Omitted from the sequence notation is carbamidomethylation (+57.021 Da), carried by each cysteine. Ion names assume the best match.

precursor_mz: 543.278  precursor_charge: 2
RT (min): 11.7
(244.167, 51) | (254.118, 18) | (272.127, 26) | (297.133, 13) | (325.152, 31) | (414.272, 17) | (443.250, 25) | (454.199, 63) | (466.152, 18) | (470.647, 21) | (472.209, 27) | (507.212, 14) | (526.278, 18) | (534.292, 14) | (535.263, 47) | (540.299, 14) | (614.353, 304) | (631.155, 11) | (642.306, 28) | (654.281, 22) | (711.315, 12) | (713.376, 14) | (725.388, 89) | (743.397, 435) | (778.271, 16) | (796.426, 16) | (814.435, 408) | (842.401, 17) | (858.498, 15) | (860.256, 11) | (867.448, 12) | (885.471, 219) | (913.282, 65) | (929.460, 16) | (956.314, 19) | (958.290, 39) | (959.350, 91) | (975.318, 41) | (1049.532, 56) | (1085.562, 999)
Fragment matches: 244.167 [y2] | 414.272 [y4] | 614.353 [y6] | 743.397 [y7] | 814.435 [y8] | 885.471 [y9] | 272.127 [b3] | 472.209 [b5] | 842.401 [b9] | 725.388 [y7-18] | 796.426 [y8-18] | 254.118 [b3-18] | 325.152 [b4-18] | 454.199 [b5-18] | 654.281 [b7-18]
Assignment: EAAAEAEGLPK, probability 99%
Molecular formula: C46H76N12O18 | Matched intensity: 52% | Bond coverage: 6 of 10 | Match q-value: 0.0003 | Precursor neutral mass: 1084.541 Da

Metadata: The sample analysed here came from Phytophthora nicotianae. The protease here was trypsin. Measured on timsTOF Pro.